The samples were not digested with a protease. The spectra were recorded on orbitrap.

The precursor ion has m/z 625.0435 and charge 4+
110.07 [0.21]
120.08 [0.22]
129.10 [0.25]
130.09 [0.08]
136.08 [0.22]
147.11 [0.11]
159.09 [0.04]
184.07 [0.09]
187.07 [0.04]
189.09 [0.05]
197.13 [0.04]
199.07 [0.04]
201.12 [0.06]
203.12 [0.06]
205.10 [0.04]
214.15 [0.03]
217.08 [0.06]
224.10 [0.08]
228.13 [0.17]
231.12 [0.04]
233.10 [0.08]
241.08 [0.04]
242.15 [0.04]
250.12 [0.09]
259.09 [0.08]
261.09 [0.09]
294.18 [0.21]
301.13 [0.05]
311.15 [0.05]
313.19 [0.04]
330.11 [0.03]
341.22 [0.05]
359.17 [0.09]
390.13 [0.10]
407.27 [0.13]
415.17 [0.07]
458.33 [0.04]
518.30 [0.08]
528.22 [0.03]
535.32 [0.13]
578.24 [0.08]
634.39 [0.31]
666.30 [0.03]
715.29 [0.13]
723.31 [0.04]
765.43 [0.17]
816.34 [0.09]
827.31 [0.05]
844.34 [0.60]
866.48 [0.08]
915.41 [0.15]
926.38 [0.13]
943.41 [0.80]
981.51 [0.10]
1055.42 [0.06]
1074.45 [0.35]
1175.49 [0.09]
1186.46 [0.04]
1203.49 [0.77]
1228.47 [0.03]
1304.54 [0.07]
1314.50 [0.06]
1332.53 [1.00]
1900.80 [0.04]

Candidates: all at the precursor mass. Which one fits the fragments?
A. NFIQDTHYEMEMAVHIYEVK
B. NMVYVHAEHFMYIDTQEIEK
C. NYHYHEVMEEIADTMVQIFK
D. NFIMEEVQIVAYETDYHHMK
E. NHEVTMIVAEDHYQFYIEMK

C, which is NYHYHEVMEEIADTMVQIFK. Matches (b and y ions) = 1 for A, 1 for B, 18 for C, 2 for D and 1 for E.

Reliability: 0.99
Interpreted peaks:
1332.53  b10
943.41  b7
1203.49  b9
844.34  b6
1074.45  b8
634.39  y5
129.10  y1-H2O
120.08  immonium F
136.08  immonium Y
110.07  immonium H
294.18  y2
228.13  internal-VQ
765.43  y6
915.41  a7
535.32  y4
926.38  b7-NH3
407.27  y3
715.29  b5
147.11  y1
390.13  internal-MEE
981.51  y8
261.09  internal-ME
816.34  b13²⁺
1175.49  a9
359.17  internal-MVQ
250.12  a2
866.48  y7
233.10  internal-TM
578.24  b4
259.09  internal-EE
518.30  y4-NH3
130.09  y1-NH3
1304.54  a10
415.17  b3
203.12  internal-VM-CO
217.08  internal-DT
827.31  b6-NH3
341.22  internal-VQI
189.09  internal-DT-CO
301.13  internal-YH
242.15  internal-QI
205.10  internal-TM-CO
723.31  b11²⁺
1186.46  b9-NH3
187.07  internal-AD
241.08  internal-EE-H2O
199.07  internal-DT-H2O
231.12  internal-VM
214.15  internal-QI-CO